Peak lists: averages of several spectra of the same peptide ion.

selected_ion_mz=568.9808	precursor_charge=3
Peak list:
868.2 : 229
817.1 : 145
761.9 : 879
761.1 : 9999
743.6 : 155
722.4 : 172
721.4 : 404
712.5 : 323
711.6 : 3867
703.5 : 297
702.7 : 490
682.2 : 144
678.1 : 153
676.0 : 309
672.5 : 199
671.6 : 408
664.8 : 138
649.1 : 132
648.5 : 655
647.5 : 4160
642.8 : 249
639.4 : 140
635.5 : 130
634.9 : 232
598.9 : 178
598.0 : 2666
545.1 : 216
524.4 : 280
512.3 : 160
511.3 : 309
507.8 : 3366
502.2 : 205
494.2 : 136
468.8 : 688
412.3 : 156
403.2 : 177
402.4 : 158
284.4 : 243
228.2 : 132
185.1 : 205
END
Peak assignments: 524.4: y10++; 598.0: y11++ +F; 647.5: y12++ +V; 711.6: y13++ +Q; 761.1: y14++ +V; 185.1: b2 +AI; 284.4: b3 +V; 511.3: b5 +QV; 507.8: y14+++ or b10-H2O++
Candidate peptides:
1. AIVQVFEGTSGVDVRK - 90%
Modified residues: none; Formula: C75H125N21O24; Calculated mass: 1703.9206 Da; Backbone bonds with an ion: 5 of 15; Species: Schizosaccharomyces pombe

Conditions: Material from Schizosaccharomyces pombe was analysed. Dissociation method: CID. Fragment m/z values are accurate only to about 0.5.